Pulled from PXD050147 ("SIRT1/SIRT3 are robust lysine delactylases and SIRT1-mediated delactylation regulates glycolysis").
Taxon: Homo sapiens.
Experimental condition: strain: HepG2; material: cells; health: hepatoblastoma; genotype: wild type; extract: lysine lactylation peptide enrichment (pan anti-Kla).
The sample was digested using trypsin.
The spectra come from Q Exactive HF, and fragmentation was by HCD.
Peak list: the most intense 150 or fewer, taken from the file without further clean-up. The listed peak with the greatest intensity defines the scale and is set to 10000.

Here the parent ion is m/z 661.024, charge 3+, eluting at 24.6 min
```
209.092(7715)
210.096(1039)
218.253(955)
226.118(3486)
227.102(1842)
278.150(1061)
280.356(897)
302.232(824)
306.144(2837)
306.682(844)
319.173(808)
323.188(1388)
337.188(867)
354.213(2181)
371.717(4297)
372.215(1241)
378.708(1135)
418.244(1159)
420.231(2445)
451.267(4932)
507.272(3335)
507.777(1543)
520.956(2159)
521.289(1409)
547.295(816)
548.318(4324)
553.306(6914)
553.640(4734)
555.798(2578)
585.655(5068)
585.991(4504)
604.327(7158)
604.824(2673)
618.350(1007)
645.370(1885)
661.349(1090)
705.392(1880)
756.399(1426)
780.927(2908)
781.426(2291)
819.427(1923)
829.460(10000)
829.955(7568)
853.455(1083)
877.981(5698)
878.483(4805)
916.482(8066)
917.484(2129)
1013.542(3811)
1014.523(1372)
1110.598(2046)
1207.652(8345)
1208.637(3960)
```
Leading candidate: EPPPPQKPPPPNSK(lac)VSGR
Estimated probability: 75%
Lower-ranked matches: none
Ions assigned: b2-H2O 209.092, b2-H2O 13C 210.096, int PQ 226.118, b2 227.102, b3-H2O 306.144, y3 319.173, int PQK 354.213, b7-H2O(2+) 378.708, y4 418.244, int PPQK 451.267, y9(2+) 507.272, y9(2+) 13C 507.777, y10-NH3(2+) 547.295, int PPPQK 548.318, y15(3+) 553.306, y15(3+) 13C 553.640, y10(2+) 555.798, y16(3+) 585.655, y16(3+) 13C 585.991, y11(2+) 604.327, y11(2+) 13C 604.824, y5 618.350, int PPPPQK 645.370, y6 705.392, b7-H2O 756.399, y14(2+) 780.927, y14(2+) 13C 781.426, y7 819.427, y15(2+) 829.460, y15(2+) 13C 829.955, b8-H2O 853.455, y16(2+) 877.981, y16(2+) 13C 878.483, y8 916.482, y8 13C 917.484, y9 1013.542, y10 1110.598, y11 1207.652